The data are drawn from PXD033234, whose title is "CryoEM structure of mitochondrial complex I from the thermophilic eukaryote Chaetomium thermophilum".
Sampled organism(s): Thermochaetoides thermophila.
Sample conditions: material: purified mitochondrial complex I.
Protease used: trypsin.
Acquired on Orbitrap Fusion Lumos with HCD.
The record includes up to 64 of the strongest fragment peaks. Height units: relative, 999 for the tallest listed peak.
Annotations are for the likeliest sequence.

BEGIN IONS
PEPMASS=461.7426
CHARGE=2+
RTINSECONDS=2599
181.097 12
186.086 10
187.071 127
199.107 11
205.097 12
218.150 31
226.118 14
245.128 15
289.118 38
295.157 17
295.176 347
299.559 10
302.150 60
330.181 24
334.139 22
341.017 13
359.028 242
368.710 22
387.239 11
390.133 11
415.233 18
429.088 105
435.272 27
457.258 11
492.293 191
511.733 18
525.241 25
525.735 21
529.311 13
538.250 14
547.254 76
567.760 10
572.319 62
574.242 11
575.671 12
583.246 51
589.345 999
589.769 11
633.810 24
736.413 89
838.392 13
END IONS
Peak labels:
y3: 435.272
y4: 492.293
y5: 589.345
y5(2+): 295.176
y6: 736.413
y6(2+): 368.710
b2: 187.071
b3: 334.139
y5-NH3: 572.319
int. GF: 205.097
int. FP: 245.128
int. FPG: 302.150
int. PGFL: 415.233
Putative peptide: DAFPGFLR
Chance of being right: 0.99
Competing matches: none
Modified residues: none; Calculated monoisotopic mass: 921.4709 Da; Error: -0.2 ppm; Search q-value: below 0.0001; Protein: Putative bud site selection protein (CTHT_0059130, G0SD67); Measured neutral mass: 921.471 Da; Order not fixed by the main ion series: D1-A2, F6-R8